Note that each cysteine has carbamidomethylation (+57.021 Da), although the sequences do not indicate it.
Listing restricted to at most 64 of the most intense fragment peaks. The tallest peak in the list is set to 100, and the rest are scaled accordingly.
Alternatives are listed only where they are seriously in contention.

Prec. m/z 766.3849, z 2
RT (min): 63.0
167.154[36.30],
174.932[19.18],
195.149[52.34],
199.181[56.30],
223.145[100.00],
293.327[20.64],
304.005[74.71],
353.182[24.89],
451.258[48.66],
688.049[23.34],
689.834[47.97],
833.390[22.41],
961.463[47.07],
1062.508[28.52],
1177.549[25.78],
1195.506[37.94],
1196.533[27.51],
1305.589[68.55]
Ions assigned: a2 at 199.181, y7 at 833.390, y9 at 961.463, y10 at 1062.508, y11 at 1177.549, y13 at 1305.589
Candidates, best first:
#1 ILGADTGAELEETGR, probability 0.90
Mods: none | Formula: C63H106N18O26 | Calculated monoisotopic mass: 1530.7526 Da | Intensity explained: 33% | Bond coverage: 5 of 14 | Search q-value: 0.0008 | Species: Danio rerio | Measured neutral mass: 1530.755 Da | Residues the ladder does not order: G3-A4, G7-A8, E9-R15

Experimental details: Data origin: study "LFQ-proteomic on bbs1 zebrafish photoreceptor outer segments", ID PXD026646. Organism(s): Danio rerio. Sample conditions: material: photoreceptor outer segments (retina); genotype: bbs1 knockout; time: adult, 5 months; extract: sucrose gradient enriched outer segments. Enzyme used for proteolysis: trypsin. Note that the data were acquired on Q Exactive HF with HCD fragmentation.